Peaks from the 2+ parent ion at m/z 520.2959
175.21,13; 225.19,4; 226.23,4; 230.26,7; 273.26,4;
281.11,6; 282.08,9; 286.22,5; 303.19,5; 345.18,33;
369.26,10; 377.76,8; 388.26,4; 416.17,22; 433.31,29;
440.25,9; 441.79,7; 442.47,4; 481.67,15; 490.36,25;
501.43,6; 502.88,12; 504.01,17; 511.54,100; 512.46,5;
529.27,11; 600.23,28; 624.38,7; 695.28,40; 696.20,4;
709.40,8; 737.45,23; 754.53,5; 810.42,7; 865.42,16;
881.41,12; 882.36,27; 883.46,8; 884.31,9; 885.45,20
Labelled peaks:
y1 +R: 175.21
y2 +Q: 303.19
y3 +H: 440.25
y5 +IA: 624.38
y6 +A: 695.28
b1 +(tmt)-D: 345.18
b2 +A: 416.17
b3 +I: 529.27
b4 +A: 600.23
b5 +H: 737.45
b5^2+: 369.26
b6 +Q: 865.42
b6^2+: 433.31
y2-NH3: 286.22
a2: 388.26
a3: 501.43
a5: 709.40
precursor-H2O^2+: 511.54
y6 isotope: 696.20
Peptide call: (tmt)-DAIAHQR (0.99)
Elemental formula: C41[13C]4H75N14[15N]O13; Calculated mass: 1038.5773 Da; Explained intensity: 64%; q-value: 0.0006; From protein: Glycoside hydrolase family 25 protein (PAPYR_7846, A0ABQ8UC13); Position in protein: 91-97; Residues whose order the peaks leave open: none

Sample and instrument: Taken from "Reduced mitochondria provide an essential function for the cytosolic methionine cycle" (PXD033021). Organism: Paratrimastix pyriformis. Sample conditions: material: cells; tmt channels: differential centrifugation subcellular fractions (LOPIT). Cleaved with trypsin. Acquisition: CID on Orbitrap Fusion. Fragment m/z values are accurate only to about 0.5.